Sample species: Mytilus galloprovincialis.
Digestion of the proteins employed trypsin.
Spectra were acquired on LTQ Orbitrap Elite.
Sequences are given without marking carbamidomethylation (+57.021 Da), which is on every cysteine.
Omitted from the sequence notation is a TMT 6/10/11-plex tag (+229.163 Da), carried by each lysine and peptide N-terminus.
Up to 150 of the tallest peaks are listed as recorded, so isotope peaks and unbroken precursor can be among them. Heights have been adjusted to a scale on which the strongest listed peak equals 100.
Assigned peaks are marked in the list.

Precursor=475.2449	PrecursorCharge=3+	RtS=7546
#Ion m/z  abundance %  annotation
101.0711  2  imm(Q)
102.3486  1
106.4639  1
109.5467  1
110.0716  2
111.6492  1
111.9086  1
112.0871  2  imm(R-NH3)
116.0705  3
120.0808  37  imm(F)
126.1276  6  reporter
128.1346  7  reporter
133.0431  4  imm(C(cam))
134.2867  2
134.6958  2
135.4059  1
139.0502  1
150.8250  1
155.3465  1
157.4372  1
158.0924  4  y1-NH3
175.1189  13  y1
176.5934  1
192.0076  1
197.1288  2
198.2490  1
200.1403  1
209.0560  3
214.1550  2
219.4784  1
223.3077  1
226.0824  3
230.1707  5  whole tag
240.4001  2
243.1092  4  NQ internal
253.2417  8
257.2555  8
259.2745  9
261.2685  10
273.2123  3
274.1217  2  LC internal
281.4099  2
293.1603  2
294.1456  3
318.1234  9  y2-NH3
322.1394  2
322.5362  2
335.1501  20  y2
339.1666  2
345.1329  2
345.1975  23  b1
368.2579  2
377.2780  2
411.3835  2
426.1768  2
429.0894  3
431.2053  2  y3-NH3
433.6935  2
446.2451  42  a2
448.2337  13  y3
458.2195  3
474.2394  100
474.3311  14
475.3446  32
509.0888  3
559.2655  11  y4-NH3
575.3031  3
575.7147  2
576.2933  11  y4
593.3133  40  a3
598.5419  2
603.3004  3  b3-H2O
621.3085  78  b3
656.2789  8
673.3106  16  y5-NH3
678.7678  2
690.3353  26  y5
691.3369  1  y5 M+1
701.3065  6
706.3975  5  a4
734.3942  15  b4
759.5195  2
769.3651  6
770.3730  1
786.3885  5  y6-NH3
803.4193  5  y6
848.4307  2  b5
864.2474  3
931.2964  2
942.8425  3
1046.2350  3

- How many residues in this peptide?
  A total of 9 residues.

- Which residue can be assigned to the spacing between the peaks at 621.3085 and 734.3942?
  Here the gap is 113.0857, a match for leucine or isoleucine (L/I) with its residue mass of 113.0841.

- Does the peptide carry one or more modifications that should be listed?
  No modifications to list.

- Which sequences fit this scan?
  DEFLNQLCR (prob. 99%)